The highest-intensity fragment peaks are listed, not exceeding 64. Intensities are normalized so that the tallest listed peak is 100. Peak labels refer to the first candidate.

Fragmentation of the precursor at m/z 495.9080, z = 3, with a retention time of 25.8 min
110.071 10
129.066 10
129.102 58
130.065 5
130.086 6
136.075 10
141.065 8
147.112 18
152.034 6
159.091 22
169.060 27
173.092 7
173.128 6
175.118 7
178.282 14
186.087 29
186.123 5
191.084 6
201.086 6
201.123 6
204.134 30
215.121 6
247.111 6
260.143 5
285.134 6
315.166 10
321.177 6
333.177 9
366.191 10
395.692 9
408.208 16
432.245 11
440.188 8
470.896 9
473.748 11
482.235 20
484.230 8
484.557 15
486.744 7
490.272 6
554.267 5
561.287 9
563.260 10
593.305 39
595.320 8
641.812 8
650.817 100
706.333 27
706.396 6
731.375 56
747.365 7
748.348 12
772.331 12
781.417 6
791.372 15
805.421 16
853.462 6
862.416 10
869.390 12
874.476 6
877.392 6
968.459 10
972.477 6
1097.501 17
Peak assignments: 147.112 (y1); 204.134 (y2); 333.177 (y3); 432.245 (y4); 561.287 (y5); 747.365 (y6); 972.477 (y8); 486.744 (y8^2); 593.305 (y10^2); 650.817 (y11^2); 186.087 (b2); 129.102 (y1-18); 130.086 (y1-17); 186.123 (y2-18); 315.166 (y3-18); 641.812 (y11-18^2); 706.333 (y12-17^2); 169.060 (b2-17); 159.091 (imm(W))
Candidate sequences:
  GQDGRPQWEVEGK - 99%
Formula: C63H96N20O22; Monoisotopic mass: 1484.7008 Da; Matched intensity: 49%; Backbone bonds with an ion: 9 of 12; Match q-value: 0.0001; Protein: Nuclear factor of activated T-cells, cytoplasmic 3 (NFATC3, Q12968); Location: 637-649; Measured neutral mass: 1484.702 Da; Order not fixed by the main ion series: G1-Q2, G4-R5, P6-Q7

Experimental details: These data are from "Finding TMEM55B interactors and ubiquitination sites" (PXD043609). The origin of the sample is Homo sapiens. Experimental condition: strain: U2OS; material: cells; genotype: overexpression of TMEM55B-GFP; extract: GFP immunoprecipitation, gel bands. Peptides were generated by digestion with trypsin. Note that the data were acquired on Orbitrap Fusion Lumos with HCD fragmentation.